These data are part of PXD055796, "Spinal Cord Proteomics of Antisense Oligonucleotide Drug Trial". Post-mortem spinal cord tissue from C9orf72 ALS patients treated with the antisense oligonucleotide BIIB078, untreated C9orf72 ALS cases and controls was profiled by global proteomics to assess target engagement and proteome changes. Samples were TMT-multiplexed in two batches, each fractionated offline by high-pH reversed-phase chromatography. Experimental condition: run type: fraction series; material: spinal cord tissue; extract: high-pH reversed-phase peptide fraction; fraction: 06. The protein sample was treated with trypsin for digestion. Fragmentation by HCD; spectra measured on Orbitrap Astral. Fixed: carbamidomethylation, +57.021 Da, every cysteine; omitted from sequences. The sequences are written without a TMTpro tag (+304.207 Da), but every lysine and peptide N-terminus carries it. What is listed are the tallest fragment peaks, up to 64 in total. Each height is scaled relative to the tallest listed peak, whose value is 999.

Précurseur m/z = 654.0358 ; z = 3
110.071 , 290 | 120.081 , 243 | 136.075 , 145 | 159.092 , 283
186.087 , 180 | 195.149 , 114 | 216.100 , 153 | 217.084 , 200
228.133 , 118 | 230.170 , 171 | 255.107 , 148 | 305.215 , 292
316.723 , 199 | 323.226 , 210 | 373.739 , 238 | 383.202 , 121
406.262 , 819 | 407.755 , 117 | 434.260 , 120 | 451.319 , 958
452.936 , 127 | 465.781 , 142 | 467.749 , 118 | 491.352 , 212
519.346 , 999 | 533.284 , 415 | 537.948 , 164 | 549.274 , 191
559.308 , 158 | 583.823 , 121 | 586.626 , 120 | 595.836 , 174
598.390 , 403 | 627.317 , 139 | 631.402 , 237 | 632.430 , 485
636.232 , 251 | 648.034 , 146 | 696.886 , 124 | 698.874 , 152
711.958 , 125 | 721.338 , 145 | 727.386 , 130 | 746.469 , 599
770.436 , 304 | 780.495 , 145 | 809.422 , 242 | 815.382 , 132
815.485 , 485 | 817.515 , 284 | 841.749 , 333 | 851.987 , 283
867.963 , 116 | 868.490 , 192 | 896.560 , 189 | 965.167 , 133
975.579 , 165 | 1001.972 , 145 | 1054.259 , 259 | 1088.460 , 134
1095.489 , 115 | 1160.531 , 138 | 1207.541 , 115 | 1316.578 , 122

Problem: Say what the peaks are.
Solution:
451.319: y1
598.390: y2
770.436: y4
406.262: b1
519.346: b2
632.430: b3
746.469: b4
817.515: b5
975.579: b7
491.352: a2
648.034: prec-18^3
120.081: imm. F
305.215: tag ion

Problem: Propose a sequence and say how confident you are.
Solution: TILNAGTNTDGFK
Estimated probability: 99%

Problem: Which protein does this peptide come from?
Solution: Fatty acid synthase (FASN, P49327), residues 245 to 257.